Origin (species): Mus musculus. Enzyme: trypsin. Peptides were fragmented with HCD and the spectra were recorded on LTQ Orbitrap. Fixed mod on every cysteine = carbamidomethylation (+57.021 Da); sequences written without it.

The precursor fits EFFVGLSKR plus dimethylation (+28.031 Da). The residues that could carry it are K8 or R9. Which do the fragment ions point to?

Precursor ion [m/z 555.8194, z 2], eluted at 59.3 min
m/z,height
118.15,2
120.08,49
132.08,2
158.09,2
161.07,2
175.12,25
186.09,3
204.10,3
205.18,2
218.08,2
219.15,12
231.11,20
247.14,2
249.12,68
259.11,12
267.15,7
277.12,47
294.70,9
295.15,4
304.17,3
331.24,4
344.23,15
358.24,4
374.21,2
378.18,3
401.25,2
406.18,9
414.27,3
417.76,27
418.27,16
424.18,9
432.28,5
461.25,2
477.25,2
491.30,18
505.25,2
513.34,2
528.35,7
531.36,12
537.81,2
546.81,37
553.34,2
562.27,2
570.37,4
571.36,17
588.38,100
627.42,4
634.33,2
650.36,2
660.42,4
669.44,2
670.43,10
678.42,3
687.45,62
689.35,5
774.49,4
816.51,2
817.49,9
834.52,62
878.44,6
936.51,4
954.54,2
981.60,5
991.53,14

Evidence: y1 at 175.12 and b8 at 936.51. Fits K8. Does not fit R9. Site = K8; peptide = EFFVGLSK[Dimethyl]R.

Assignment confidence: 90%
Annotation: 120.08 is imm(F), 158.09 is y1-NH3, 175.12 is y1, 219.15 is FV-CO internal, 247.14 is FV internal, 249.12 is a2, 259.11 is b2-H2O, 267.15 is FF-CO internal, 277.12 is b2, 294.70 is y5 2+, 295.15 is FF internal, 304.17 is FVG internal, 331.24 is y2, 344.23 is y6 2+, 401.25 is y3-NH3, 406.18 is b3-H2O, 414.27 is GLSK[Dimethyl] internal, 417.76 is y7 2+, 418.27 is y3, 424.18 is b3, 491.30 is y8 2+, 505.25 is b4-H2O, 531.36 is y4, 546.81 is prec-H2O 2+, 562.27 is b5-H2O, 570.37 is y5-H2O, 571.36 is y5-NH3, 588.38 is y5, 669.44 is y6-H2O, 670.43 is y6-NH3, 687.45 is y6, 816.51 is y7-H2O, 817.49 is y7-NH3, 834.52 is y7, 936.51 is b8, 981.60 is y8